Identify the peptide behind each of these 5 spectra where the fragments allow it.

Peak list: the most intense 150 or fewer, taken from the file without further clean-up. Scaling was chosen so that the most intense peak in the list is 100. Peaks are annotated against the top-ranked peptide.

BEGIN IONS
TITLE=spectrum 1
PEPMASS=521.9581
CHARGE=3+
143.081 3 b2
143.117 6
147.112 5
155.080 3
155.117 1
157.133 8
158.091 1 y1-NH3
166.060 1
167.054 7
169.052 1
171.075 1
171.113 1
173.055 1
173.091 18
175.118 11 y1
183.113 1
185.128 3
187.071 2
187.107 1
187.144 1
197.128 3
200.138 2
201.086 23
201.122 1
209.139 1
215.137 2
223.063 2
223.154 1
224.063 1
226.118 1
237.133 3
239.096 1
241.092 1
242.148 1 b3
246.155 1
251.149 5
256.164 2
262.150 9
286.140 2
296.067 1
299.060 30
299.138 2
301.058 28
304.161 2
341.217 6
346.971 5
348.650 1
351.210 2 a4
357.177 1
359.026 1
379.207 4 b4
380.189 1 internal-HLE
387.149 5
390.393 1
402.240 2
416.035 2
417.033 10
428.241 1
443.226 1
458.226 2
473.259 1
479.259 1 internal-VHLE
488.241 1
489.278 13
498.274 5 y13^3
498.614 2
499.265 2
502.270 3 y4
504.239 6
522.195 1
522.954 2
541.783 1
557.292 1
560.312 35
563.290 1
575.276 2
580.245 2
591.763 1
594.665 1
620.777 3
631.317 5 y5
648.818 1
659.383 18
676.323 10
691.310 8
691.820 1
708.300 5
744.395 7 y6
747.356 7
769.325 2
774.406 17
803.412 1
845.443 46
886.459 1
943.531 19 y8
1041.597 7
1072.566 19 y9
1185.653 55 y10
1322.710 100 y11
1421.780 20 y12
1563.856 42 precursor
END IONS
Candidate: AAVHLEGK(me)IEQAQR
Reliability: probable, 85%
Chemical formula: C67H114N22O21
Intensity explained: 41%
Observed mass: 1562.852 Da
Stretches of unproven order: G7-K8, Q11-Q13

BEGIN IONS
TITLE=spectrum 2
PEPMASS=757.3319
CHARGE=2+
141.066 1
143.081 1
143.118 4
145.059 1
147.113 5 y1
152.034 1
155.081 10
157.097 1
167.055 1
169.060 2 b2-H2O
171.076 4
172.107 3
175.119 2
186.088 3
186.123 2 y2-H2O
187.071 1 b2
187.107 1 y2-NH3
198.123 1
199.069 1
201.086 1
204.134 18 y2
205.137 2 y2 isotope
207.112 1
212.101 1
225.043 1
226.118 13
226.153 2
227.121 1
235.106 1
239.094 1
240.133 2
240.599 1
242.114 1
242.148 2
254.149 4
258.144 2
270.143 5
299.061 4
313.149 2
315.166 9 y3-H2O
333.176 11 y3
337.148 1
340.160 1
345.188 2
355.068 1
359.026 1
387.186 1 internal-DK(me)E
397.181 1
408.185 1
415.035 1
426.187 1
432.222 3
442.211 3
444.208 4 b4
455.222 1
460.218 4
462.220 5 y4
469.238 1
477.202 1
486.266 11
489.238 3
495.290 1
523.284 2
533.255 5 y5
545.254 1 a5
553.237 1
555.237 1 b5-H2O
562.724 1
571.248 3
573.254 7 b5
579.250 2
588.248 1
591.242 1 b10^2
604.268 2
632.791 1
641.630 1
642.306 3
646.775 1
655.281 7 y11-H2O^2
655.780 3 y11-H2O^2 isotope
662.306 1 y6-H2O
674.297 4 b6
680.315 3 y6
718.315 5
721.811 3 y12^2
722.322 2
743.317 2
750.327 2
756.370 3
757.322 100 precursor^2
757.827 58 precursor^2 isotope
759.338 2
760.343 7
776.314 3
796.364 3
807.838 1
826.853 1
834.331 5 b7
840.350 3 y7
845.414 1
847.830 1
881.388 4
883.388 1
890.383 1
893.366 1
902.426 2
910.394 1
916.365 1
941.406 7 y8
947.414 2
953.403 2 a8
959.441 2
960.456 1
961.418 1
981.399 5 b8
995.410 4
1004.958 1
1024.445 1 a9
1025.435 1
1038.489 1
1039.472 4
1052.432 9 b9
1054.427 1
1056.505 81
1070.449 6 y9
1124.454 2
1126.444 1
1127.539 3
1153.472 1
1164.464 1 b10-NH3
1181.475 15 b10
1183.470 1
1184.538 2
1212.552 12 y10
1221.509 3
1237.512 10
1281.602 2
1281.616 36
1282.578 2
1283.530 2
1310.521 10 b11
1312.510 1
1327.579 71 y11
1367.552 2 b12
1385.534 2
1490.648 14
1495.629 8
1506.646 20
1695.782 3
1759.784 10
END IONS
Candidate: ADDK(me)ETC(cam)FAEEGK
Reliability: probable, 90%
Chemical formula: C62H96N16O26S
Intensity explained: 51%
Observed mass: 1512.649 Da
Stretches of unproven order: none

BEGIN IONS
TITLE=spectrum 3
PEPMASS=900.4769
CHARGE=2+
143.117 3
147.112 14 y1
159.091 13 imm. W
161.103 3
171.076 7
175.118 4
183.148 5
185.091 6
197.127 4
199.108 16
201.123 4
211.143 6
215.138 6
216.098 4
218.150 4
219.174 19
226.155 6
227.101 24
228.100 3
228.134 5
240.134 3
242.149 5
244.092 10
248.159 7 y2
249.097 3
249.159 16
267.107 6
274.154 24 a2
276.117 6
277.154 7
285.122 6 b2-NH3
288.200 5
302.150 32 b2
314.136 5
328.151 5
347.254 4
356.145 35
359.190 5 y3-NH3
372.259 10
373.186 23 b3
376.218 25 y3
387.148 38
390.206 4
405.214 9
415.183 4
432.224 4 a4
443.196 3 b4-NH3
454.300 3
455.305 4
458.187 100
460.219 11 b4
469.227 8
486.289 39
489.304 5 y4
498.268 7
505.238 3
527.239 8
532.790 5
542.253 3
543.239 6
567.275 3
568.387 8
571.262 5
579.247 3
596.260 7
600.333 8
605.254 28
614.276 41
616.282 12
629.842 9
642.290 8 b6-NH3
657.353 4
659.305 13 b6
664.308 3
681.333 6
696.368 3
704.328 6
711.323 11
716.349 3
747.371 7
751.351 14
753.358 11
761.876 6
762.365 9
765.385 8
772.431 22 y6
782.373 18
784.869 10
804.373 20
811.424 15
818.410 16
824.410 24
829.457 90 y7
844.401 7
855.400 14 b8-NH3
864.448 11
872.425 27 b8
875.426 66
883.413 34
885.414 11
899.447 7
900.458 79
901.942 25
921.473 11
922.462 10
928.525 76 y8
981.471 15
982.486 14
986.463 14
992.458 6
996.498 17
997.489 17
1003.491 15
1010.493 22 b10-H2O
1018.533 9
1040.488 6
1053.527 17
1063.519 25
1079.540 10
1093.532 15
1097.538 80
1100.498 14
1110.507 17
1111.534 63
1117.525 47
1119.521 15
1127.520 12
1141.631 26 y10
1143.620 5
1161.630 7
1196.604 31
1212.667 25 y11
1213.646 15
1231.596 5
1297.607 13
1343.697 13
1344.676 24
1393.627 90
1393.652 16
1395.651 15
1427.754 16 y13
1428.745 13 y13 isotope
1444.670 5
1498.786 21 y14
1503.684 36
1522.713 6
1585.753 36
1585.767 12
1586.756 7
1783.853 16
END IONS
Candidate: (+26)-QFASQANVVGPWIQTK
Reliability: probable, 90%
Intensity explained: 23%
Observed mass: 1798.939 Da
Stretches of unproven order: Q1-F2, N7-V8, P11-W12

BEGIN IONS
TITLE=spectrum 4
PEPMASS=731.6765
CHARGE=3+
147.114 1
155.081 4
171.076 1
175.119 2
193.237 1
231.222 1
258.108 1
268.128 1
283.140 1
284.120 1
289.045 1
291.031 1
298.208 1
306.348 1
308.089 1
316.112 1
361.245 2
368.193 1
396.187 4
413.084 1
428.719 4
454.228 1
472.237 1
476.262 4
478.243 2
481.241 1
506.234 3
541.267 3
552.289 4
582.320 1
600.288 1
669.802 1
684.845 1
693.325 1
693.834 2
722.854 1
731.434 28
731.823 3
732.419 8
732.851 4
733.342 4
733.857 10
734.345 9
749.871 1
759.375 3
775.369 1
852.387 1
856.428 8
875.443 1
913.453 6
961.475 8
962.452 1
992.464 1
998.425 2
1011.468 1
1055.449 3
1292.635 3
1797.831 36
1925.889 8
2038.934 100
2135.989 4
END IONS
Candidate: no reliable match
Observed mass: 2192.008 Da

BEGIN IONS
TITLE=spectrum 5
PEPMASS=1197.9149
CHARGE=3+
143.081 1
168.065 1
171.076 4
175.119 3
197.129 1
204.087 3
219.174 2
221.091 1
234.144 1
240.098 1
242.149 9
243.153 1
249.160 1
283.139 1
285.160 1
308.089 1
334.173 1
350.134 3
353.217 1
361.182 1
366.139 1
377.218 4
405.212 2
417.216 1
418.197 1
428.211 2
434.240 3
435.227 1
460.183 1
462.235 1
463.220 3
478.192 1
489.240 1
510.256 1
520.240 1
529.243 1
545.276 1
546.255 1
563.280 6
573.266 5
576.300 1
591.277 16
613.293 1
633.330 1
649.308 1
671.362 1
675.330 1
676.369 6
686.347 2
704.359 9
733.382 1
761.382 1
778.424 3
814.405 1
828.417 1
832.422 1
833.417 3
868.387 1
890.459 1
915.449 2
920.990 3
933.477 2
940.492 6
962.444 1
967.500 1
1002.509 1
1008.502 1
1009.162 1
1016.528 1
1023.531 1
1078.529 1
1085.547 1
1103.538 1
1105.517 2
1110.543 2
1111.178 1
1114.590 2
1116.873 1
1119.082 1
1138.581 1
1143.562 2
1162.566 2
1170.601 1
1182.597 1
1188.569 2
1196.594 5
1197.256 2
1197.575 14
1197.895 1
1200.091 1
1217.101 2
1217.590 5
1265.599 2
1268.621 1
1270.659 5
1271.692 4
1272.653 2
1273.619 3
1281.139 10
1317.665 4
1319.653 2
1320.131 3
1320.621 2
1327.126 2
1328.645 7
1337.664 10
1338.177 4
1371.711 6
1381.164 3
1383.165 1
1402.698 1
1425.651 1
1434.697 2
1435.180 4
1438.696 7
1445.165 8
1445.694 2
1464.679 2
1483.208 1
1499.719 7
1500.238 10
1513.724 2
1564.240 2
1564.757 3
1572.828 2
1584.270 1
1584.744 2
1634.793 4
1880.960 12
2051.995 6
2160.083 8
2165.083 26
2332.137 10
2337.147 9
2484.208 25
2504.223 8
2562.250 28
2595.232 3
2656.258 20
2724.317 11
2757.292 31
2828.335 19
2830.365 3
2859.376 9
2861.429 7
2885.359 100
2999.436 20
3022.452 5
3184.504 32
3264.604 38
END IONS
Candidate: no reliable match
Observed mass: 3590.723 Da

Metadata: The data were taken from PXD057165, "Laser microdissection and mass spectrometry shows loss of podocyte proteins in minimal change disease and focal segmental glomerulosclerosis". Species: Homo sapiens. Enzyme: trypsin. Data acquired on Q Exactive.